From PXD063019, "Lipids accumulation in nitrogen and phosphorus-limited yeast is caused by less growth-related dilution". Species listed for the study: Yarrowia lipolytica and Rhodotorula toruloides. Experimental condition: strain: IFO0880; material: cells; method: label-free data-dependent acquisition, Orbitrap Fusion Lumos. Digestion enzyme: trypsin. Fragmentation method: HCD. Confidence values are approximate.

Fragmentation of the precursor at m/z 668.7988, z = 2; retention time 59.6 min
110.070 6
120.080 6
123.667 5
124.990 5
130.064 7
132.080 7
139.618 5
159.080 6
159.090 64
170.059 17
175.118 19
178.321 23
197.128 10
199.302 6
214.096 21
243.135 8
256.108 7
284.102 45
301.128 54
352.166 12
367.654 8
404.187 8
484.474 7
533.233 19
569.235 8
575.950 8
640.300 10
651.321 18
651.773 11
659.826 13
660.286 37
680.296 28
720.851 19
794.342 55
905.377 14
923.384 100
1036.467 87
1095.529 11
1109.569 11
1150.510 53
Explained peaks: 175.118 y1 +R; 404.187 y3 +ND; 533.233 y4 +E; 680.296 y5 +F; 794.342 y6 +N; 923.384 y7 +E; 1036.467 y8 +I; 1150.510 y9 +N; 301.128 b2 +WN; 905.377 y7-H2O; 284.102 b2-NH3; 660.286 precursor-NH3++; 243.135 internal-IE; 120.080 imm. F; 159.090 imm. W
Candidate: WNIENFENDR (prob. 0.99)
Formula: C58H81N17O20
Monoisotopic mass: 1335.5844 Da
Matched intensity: 69%
Bonds covered: 8 of 9
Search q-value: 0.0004